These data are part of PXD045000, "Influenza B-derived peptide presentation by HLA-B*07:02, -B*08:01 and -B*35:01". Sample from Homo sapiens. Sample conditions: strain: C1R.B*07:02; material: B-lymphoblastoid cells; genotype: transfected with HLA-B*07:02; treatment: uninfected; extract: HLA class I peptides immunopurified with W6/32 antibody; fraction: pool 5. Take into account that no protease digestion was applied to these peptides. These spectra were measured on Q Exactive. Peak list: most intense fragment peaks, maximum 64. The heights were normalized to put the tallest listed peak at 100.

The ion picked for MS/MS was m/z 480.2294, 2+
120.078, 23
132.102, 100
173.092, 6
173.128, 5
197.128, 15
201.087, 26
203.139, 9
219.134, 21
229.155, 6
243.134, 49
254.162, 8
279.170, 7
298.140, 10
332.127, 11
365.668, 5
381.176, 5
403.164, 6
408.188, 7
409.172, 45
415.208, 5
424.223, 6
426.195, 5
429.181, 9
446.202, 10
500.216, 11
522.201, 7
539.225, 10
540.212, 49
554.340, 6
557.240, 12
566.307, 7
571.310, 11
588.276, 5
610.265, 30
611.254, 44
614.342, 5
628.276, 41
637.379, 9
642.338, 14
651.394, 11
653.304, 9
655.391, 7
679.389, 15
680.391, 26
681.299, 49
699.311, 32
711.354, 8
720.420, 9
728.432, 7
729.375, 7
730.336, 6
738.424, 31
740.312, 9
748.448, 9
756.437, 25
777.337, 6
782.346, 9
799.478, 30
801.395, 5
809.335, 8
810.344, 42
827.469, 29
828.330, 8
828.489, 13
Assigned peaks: 132.102 [y1], 426.195 [b4], 557.240 [b5], 628.276 [b6], 699.311 [b7], 243.134 [y2-H2O], 408.188 [b4-H2O], 409.172 [b4-NH3], 539.225 [b5-H2O], 540.212 [b5-NH3], 610.265 [b6-H2O], 611.254 [b6-NH3], 681.299 [b7-H2O], 810.344 [b8-H2O], 173.092 [int(AE-CO)], 201.087 [int(AE)], 298.140 [int(PAE)], 332.127 [int(AEM)], 403.164 [int(AEMA)], 429.181 [int(PAEM)], 500.216 [int(PAEMA)]
Putative peptide: QPAEMAAEL (99%)
Chemical formula: C40H66N10O15S; Error: +1.3 ppm; Bond coverage: 5 of 8; Source protein: Pleckstrin homology domain-containing family J member 1 (PLEKHJ1, Q9NW61); Order taken from the database: Q1-E4